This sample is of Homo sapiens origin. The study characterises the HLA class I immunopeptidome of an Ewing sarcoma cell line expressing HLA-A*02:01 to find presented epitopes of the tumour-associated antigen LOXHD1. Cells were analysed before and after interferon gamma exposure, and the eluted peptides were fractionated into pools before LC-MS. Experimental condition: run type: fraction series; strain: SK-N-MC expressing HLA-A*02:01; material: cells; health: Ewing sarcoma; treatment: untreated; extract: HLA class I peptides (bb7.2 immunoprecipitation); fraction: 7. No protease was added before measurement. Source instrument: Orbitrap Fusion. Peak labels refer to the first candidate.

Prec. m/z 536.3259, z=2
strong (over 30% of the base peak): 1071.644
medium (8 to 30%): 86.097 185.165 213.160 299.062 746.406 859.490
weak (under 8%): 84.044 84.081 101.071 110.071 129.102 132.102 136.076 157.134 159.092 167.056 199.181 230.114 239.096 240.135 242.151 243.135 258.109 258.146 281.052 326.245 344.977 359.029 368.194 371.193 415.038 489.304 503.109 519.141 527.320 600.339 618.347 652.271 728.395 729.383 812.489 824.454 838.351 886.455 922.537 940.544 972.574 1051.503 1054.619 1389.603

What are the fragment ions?
132.102 (y1); 489.304 (y4); 618.347 (y5); 746.406 (y6); 859.490 (y7); 972.574 (y8); 213.160 (b2); 326.245 (b3); 812.489 (b7); 940.544 (b8); 242.151 (y2-H2O); 243.135 (y2-NH3); 600.339 (y5-H2O); 728.395 (y6-H2O); 729.383 (y6-NH3); 922.537 (b8-H2O); 185.165 (a2); 527.320 (precursor-H2O++); 1071.644 (precursor); 230.114 (int. TQ); 240.135 (int. EK-H2O); 258.109 (int. QE); 258.146 (int. EK); 371.193 (int. IQE); 84.044 (imm E-H2O); 84.081 (imm K-NH3); 86.097 (imm L/I); 101.071 (imm Q)

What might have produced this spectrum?
1. VLIQEKTQL (99%)

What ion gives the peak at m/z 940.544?
You are looking at b8 at m/z 940.544, which corresponds to the first 8 residues (VLIQEKTQ), charge 1+.